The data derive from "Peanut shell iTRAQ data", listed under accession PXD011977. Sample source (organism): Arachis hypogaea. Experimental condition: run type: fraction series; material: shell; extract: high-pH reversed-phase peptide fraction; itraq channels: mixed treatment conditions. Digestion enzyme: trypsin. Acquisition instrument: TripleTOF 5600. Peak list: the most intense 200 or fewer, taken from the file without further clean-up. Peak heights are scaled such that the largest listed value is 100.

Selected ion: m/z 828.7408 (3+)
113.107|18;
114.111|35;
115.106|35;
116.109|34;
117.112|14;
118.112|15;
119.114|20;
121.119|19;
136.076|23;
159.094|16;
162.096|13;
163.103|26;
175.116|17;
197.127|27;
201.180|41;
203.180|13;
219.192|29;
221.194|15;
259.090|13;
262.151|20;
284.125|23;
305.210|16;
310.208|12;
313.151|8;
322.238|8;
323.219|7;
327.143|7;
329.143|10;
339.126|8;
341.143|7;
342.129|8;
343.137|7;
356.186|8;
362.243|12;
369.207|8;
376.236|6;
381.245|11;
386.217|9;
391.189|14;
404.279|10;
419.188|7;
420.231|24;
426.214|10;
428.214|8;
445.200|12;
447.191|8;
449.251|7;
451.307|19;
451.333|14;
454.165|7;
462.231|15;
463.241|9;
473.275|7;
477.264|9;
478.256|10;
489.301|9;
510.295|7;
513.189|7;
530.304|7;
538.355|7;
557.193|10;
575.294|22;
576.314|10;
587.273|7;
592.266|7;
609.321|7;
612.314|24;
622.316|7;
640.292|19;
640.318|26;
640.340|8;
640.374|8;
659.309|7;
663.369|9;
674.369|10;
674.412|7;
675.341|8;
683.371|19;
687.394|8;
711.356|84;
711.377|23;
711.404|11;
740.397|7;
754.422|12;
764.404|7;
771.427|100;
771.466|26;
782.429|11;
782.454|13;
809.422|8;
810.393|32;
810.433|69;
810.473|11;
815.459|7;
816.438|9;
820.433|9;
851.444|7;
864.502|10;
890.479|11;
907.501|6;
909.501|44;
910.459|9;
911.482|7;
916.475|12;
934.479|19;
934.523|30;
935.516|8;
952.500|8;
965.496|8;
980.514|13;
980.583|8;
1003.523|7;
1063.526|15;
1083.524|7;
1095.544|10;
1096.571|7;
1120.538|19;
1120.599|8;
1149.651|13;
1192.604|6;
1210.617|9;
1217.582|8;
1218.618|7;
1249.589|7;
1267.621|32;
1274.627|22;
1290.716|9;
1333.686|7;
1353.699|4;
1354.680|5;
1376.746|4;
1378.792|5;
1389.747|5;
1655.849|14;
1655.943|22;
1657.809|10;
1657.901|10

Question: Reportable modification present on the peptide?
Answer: Yes. On the peptide: an iTRAQ 8-plex tag on the N-terminus.

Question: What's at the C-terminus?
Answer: Arginine [R].

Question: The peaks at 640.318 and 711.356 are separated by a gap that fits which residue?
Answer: The step is 71.038; alanine (A) has residue mass 71.037 and matches it.

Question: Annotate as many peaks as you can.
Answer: 175.12: y_1 +R | 262.15: y_2 +S | 391.19: y_3 +E | 462.23: y_4 +A | 674.37: y_6 +VI | 771.43: y_7 +P | 386.22: y_7++ | 934.48: y_8 +Y | 1063.53: y_9 +E | 1120.54: y_10 +G | 1217.58: y_11 +P | 609.32: y_11++ | 1274.63: y_12 +G | 420.23: b_1 +[iTRAQ8plex]-D | 477.26: b_2 +G | 640.32: b_3 +Y | 711.36: b_4 +A | 810.43: b_5 +V | 909.50: b_6 +V | 980.51: b_7 +A | 1095.54: b_8 +D | 1267.62: b_10 +DG | 445.20: y_4-NH3 | 754.42: y_7-NH3 | 916.48: y_8-H2O | 622.32: b_3-H2O | 1249.59: b_10-H2O | 612.31: a_3 | 782.43: a_5 | 310.21: PVI internal | 341.14: GPGE internal | 381.25: PVIA internal | 473.28: YPVI internal | 136.08: immonium Y | 305.21: tag ion | 113.11: reporter | 114.11: reporter | 115.11: reporter | 116.11: reporter | 117.11: reporter | 118.11: reporter | 119.11: reporter | 121.12: reporter

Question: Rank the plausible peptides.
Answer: [iTRAQ8plex]-DGYAVVADDGPGEYPVIAESR (0.99)

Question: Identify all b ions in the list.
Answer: b1, b2, b3, b4, b5, b6, b7, b8 and b10.

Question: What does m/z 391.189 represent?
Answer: That peak, m/z 391.189, is y_3: the last 3 residues (ESR), charge 1+.